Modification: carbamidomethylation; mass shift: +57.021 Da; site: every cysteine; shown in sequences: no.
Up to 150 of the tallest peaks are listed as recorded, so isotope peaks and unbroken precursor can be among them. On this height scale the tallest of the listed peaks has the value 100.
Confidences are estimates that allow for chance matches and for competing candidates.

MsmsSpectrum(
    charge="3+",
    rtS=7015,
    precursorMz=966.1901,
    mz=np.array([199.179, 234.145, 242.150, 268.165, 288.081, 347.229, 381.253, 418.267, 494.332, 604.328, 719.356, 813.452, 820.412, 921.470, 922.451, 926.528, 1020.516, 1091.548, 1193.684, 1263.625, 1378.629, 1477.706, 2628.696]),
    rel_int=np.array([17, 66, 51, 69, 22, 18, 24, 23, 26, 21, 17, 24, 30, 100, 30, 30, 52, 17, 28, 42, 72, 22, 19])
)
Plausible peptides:
1) AKIGDSIQLPAVLLVDGDAVTTDADALSK (99%)
Matched intensity: 89%; Backbone bonds with an ion: 15 of 28; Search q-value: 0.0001; Neutral mass: 2895.548 Da
Peak annotations: 234.145: y2, 242.150: internal-IQ, 268.165: internal-PAV, 288.081: internal-DGD, 347.229: y3, 418.267: y4, 494.332: internal-PAVLL, 604.328: y6, 719.356: y7, 813.452: b8, 820.412: y8, 921.470: y9, 926.528: b9, 1020.516: y10, 1091.548: y11, 1193.684: b12, 1263.625: y13, 1378.629: y14, 1477.706: y15

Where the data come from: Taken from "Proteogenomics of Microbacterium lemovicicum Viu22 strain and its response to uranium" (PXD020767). The sample analysed here came from Microbacterium sp. LEw-1055. Sample conditions: strain: Viu22. The digesting enzyme was trypsin. MS used: Q Exactive HF.